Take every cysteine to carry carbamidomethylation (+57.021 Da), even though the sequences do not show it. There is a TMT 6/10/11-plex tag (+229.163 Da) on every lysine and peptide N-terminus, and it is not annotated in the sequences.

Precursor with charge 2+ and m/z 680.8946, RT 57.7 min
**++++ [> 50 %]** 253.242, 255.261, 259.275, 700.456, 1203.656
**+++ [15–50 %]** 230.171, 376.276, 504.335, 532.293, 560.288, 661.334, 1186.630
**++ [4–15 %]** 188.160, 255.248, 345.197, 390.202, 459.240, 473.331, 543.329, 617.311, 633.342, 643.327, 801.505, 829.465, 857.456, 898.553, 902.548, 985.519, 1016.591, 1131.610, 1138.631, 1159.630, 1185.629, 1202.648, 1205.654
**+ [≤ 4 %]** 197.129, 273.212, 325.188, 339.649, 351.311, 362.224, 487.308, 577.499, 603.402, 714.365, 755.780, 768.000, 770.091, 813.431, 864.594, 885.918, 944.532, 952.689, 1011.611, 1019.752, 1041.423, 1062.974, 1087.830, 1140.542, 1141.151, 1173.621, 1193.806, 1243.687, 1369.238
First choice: DNTTPVQK
Assignment confidence: secure, 99%
Lower-ranked matches: -
PTMs: only the fixed ones | Chemical formula: C53[13C]8H103N13[15N]2O19 | Theoretical neutral mass: 1359.7764 Da | Precursor error: -1.3 ppm | Intensity explained: 39% | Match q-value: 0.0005 | Observed mass: 1359.775 Da
Fragment ions: [(230.171, "cleaved tag"), (325.188, "internal PVQ"), (345.197, "b1"), (376.276, "y1"), (459.240, "b2"), (487.308, "y2-17"), (504.335, "y2"), (532.293, "a3"), (560.288, "b3"), (603.402, "y3"), (633.342, "a4"), (643.327, "b4-18"), (661.334, "b4"), (700.456, "y4"), (801.505, "y5"), (829.465, "a6"), (857.456, "b6"), (902.548, "y6"), (985.519, "b7"), (1016.591, "y7")]

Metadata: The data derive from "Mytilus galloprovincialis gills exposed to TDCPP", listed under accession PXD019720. The sample analysed here came from Mytilus galloprovincialis. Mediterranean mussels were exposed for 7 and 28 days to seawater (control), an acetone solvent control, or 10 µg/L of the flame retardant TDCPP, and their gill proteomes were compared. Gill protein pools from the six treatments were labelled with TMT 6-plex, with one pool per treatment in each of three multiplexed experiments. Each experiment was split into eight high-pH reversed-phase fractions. Recorded for this sample: run type: fraction series; material: gills; mixed conditions: control, solvent control (acetone) and TDCPP 10 µg/L at 7 and 28 days; extract: high pH reversed-phase peptide fraction; fraction: fraction 3. Proteins were proteolysed with trypsin. MS instrument: LTQ Orbitrap Elite.